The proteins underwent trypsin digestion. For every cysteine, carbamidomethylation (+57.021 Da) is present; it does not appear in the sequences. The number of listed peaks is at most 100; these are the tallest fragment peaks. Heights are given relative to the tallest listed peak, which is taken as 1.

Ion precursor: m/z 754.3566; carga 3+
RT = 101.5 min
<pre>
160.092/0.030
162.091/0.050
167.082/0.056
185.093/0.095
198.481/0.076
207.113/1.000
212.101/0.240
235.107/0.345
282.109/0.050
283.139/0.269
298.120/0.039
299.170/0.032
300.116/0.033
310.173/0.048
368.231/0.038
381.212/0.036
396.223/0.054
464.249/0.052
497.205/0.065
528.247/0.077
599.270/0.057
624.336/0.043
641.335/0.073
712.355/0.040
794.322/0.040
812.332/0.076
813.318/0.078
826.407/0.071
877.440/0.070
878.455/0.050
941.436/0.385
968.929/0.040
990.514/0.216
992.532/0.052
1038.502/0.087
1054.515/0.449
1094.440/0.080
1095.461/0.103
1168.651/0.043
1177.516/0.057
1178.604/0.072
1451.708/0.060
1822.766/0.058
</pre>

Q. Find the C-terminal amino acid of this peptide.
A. Lysine, written K.

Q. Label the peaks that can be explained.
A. internal PS-H2O = 167.082; internal PS = 185.093; a2 = 207.113; internal PN = 212.101; b2 = 235.107; internal DPS-H2O = 282.109; internal PNA = 283.139; internal NAI = 299.170; internal DPS = 300.116; y2 = 310.173; y3 = 381.212; internal PNAI = 396.223; y4-CH4SO = 464.249; b4 = 497.205; y4 = 528.247; internal PNAILD = 624.336; y5 = 641.335; b7-H2O = 794.322; b7 = 812.332; y7 = 826.407; y8-CH4SO = 877.440; y8 = 941.436; y9 = 1054.515; b10 = 1094.440

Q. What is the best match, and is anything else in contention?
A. SFFDPSMPNAILDNALM[Oxidation]AYK
Chance of being right: 99%

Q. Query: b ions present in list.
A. b2, b4, b7 and b10.